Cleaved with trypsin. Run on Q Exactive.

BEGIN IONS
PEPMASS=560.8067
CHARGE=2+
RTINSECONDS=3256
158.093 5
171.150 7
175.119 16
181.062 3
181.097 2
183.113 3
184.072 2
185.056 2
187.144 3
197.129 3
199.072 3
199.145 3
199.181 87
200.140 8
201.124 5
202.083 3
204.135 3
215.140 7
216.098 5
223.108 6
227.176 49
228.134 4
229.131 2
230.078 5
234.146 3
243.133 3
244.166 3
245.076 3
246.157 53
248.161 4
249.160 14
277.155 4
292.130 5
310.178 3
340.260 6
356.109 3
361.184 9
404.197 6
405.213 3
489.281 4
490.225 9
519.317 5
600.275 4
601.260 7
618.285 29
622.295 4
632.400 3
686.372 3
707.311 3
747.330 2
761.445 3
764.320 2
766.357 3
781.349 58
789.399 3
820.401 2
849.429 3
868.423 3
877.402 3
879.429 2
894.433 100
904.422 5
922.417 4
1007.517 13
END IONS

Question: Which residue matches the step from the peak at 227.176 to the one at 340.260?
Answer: Delta = 113.084; match: leucine or isoleucine (L/I) (residue mass 113.084).

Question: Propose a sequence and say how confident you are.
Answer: IILYQEDAR [near certain, 99%]

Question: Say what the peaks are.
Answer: 175.119 (y(1)) | 246.157 (y(2)) | 361.184 (y(3)) | 490.225 (y(4)) | 618.285 (y(5)) | 781.349 (y(6)) | 894.433 (y(7)) | 1007.517 (y(8)) | 227.176 (b(2)) | 340.260 (b(3)) | 158.093 (y(1)-17) | 229.131 (y(2)-17) | 600.275 (y(5)-18) | 601.260 (y(5)-17) | 764.320 (y(6)-17) | 877.402 (y(7)-17) | 199.181 (a(2)) | 245.076 (int. ED) | 249.160 (int. LY-28) | 277.155 (int. LY) | 292.130 (int. YQ) | 405.213 (int. LYQ)

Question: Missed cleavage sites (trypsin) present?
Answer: None.

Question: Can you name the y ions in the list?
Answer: y1, y2, y3, y4, y5, y6, y7 and y8.

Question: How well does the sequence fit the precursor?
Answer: From the calculated m/z, 560.8035, an error of +5.7 ppm follows.

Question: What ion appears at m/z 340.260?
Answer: m/z 340.260: b(3), the first 3 residues (IIL), charge 1+.